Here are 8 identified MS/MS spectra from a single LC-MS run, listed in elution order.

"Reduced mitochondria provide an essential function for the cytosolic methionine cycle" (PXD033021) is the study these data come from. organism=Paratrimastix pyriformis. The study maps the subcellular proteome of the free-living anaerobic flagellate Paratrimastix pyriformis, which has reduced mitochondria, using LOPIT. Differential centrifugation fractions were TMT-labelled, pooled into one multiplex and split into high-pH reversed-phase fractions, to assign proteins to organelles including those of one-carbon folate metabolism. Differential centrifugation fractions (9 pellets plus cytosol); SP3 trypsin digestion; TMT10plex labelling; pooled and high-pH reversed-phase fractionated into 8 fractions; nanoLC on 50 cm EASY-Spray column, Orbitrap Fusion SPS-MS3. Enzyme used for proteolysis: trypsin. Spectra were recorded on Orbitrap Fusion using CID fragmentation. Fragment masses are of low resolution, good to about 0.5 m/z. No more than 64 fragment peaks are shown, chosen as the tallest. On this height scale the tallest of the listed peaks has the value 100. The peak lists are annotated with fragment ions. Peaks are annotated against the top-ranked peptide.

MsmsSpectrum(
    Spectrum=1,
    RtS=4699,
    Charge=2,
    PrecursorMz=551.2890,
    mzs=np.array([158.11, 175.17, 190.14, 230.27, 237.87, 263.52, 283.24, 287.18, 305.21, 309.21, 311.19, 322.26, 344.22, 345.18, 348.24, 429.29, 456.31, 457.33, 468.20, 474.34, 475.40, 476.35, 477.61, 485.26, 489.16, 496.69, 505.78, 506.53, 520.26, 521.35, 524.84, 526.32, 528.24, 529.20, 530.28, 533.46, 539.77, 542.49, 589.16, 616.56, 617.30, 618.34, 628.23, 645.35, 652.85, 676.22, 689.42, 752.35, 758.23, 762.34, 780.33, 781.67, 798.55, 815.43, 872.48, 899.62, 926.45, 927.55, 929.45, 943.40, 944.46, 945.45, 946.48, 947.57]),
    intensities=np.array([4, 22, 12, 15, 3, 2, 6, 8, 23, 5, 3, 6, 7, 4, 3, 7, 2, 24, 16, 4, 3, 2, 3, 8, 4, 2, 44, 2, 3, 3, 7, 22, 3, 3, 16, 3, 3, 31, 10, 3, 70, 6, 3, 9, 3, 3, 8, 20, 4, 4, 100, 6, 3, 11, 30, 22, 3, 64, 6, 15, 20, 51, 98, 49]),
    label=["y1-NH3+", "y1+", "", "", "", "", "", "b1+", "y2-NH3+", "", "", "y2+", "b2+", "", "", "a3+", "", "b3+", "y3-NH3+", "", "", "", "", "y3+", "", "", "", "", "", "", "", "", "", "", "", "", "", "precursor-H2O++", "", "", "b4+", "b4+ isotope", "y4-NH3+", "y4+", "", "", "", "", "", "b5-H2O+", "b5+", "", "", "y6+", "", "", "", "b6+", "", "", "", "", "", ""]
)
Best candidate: (tmt)-GGLC(cam)YFR
Chance of being right: 99%
Explained intensity: 44%
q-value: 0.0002

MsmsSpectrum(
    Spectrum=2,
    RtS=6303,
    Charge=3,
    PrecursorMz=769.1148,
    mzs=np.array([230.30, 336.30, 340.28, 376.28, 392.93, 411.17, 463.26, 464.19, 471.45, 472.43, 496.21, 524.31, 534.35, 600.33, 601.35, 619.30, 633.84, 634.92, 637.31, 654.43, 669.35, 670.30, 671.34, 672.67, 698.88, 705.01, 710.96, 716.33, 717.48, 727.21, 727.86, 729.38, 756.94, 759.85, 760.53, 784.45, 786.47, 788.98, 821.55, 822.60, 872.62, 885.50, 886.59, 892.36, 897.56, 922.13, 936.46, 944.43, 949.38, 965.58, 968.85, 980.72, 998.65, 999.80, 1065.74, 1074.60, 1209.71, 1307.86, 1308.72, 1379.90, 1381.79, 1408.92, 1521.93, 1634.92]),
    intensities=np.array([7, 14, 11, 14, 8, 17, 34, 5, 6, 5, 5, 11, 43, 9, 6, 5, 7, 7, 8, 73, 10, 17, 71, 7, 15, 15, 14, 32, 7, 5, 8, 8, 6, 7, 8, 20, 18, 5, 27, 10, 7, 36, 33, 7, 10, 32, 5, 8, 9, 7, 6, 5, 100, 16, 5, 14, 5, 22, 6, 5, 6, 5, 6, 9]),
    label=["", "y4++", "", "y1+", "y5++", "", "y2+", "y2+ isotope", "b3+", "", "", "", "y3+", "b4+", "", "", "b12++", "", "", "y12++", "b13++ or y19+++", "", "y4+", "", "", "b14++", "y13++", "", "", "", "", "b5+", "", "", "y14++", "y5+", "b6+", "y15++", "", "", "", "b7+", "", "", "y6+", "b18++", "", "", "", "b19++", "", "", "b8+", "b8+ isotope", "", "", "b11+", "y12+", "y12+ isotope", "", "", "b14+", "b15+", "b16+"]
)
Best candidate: (tmt)-AAVEEGVLPGGGAALLHASK(tmt)
Chance of being right: 99%
Explained intensity: 66%
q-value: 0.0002

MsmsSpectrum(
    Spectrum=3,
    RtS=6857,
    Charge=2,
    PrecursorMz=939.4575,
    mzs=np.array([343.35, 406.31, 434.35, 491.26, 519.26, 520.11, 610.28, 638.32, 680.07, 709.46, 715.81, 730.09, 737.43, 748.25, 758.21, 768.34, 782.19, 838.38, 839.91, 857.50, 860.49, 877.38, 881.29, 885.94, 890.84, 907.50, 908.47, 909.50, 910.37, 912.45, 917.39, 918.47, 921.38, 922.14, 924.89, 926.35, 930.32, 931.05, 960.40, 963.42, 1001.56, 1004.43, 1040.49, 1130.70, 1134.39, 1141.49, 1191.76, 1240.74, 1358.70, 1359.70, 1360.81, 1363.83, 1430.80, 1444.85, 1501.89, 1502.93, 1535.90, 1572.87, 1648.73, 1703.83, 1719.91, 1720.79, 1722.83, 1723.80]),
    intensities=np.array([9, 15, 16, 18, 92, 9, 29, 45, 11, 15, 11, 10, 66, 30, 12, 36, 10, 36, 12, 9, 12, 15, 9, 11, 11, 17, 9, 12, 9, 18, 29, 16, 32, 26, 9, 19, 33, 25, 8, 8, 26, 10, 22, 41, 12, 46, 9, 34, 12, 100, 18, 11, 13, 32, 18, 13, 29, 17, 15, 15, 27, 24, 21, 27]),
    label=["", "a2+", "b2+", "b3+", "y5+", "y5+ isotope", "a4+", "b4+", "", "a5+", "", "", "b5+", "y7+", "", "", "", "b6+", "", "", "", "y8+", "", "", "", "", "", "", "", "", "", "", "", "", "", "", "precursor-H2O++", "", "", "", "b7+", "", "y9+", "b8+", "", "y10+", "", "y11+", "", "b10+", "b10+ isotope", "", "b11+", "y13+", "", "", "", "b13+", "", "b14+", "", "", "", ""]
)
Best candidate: (tmt)-GFGFVTYENDAAAMR
Chance of being right: 99%
Explained intensity: 55%
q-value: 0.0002

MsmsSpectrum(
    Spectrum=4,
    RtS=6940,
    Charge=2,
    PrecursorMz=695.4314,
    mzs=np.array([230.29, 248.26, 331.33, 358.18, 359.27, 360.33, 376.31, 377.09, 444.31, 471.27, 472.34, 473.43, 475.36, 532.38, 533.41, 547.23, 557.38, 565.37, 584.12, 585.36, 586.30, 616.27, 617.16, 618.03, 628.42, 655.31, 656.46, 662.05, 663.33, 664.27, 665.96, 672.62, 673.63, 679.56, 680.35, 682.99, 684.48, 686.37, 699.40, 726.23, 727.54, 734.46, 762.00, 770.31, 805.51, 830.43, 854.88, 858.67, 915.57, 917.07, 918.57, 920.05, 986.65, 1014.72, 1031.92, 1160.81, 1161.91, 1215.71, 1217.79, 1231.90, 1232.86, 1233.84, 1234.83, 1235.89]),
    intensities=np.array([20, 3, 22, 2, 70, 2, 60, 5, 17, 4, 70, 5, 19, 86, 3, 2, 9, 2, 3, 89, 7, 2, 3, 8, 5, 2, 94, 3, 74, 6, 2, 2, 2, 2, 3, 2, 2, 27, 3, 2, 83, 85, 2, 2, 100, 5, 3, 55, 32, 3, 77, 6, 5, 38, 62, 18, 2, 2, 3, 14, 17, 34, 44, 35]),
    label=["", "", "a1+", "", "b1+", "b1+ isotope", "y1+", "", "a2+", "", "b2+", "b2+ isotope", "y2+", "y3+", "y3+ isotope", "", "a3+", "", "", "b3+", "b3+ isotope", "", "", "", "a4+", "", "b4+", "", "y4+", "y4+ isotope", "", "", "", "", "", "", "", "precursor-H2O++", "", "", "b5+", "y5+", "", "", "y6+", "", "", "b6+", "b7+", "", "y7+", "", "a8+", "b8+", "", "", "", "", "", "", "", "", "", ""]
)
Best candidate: (tmt)-EILAAMGVK(tmt)
Chance of being right: 99%
Explained intensity: 78%
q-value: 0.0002

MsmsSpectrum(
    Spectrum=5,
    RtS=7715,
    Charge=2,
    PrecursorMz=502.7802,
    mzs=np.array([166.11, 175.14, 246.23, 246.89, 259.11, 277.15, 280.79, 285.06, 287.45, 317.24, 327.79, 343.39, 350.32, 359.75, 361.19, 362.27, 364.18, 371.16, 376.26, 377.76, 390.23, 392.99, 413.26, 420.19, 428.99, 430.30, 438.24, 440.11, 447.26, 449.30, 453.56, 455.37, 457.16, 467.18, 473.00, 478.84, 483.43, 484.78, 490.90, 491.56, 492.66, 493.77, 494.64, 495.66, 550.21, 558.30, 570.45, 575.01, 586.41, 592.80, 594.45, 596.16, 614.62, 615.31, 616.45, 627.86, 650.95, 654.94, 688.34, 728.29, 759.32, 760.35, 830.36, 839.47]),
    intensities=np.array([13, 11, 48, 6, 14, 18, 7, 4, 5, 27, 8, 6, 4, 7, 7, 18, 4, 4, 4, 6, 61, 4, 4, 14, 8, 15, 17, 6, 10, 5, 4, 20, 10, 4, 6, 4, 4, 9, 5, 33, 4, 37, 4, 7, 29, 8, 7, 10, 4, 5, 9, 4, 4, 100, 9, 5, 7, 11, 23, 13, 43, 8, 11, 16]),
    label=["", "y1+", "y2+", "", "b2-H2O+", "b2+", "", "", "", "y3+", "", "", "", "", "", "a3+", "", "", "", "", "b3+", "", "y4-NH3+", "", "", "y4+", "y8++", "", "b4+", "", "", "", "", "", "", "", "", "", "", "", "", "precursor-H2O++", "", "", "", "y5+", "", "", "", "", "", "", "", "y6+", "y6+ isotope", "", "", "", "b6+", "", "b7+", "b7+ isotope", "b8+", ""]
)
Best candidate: (ac)-SFLGQLAAR
Chance of being right: 99%
Explained intensity: 57%
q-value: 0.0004

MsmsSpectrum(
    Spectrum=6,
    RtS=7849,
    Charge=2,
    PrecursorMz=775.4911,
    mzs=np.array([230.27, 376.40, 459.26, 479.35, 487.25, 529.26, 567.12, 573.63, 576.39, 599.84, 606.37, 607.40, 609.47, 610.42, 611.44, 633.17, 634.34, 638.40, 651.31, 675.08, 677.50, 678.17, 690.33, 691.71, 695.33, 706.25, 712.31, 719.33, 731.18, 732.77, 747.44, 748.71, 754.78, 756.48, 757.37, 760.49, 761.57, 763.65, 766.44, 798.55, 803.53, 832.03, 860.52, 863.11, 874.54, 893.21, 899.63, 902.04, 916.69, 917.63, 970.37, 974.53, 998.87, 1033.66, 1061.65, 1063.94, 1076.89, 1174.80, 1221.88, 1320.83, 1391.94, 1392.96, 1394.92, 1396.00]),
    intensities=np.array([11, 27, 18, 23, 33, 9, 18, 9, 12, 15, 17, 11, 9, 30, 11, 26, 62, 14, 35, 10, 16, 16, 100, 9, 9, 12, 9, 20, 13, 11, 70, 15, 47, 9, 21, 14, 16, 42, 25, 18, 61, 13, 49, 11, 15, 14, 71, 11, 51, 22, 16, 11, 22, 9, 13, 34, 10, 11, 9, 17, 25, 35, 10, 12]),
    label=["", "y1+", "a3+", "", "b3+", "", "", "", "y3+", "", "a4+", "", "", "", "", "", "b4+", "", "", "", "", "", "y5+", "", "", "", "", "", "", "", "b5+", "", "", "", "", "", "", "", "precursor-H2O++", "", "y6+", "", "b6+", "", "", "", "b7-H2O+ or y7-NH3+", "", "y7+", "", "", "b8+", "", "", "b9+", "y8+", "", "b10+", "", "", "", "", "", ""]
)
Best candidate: (tmt)-GSLFLIGGSLK(tmt)
Chance of being right: 99%
Explained intensity: 46%
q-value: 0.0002

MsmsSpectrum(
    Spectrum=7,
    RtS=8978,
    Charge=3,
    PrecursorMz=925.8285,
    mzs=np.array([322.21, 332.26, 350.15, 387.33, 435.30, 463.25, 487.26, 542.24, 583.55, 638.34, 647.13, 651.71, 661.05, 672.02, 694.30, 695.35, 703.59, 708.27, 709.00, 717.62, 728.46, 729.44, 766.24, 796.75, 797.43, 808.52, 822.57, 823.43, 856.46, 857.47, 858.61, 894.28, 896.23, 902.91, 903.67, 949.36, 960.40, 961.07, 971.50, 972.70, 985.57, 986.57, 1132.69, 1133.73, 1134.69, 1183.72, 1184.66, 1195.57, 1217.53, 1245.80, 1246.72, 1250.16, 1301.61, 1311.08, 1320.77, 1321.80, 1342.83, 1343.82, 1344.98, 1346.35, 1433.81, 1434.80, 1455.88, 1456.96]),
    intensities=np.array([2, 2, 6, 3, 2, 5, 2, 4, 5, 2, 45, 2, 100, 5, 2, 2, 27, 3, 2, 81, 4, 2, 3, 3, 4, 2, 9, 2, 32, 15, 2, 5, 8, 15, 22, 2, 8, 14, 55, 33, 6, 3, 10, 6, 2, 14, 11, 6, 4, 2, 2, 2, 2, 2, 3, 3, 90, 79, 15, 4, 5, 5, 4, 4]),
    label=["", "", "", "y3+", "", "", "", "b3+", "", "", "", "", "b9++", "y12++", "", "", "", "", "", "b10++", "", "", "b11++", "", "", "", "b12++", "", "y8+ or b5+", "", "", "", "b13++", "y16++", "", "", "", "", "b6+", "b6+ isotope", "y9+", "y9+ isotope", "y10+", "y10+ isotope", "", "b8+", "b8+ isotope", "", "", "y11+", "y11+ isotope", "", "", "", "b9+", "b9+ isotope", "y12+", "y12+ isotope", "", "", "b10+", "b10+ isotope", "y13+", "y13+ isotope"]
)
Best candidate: (tmt)-IAQWQDPDHLPIFEPGLSDLVR
Chance of being right: 99%
Explained intensity: 72%
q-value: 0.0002

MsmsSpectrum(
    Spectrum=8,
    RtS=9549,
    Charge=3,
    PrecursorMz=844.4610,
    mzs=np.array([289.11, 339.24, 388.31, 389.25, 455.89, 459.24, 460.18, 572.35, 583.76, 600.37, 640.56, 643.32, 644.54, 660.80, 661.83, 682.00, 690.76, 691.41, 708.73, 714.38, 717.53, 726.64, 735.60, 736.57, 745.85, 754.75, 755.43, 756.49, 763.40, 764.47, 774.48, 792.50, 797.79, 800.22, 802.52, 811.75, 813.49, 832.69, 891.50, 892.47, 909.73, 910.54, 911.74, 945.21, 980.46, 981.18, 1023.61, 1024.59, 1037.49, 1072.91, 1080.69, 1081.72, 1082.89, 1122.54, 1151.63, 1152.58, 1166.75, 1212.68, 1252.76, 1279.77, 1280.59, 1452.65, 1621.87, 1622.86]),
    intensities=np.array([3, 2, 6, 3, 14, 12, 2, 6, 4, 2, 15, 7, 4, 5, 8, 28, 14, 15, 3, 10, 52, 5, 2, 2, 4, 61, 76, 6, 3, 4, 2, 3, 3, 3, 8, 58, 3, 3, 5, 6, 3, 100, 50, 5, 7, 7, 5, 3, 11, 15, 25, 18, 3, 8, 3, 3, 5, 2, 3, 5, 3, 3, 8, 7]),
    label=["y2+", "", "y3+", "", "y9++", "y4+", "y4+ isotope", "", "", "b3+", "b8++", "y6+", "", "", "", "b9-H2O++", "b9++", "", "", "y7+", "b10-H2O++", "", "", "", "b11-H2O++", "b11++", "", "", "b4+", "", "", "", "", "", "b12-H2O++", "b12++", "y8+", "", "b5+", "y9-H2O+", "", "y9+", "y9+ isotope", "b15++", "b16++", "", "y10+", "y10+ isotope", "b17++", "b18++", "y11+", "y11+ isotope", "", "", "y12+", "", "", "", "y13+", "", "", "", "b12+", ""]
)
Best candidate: (tmt)-LWAYQC(cam)DLTAGLPVAAIAVNR
Chance of being right: 99%
Explained intensity: 73%
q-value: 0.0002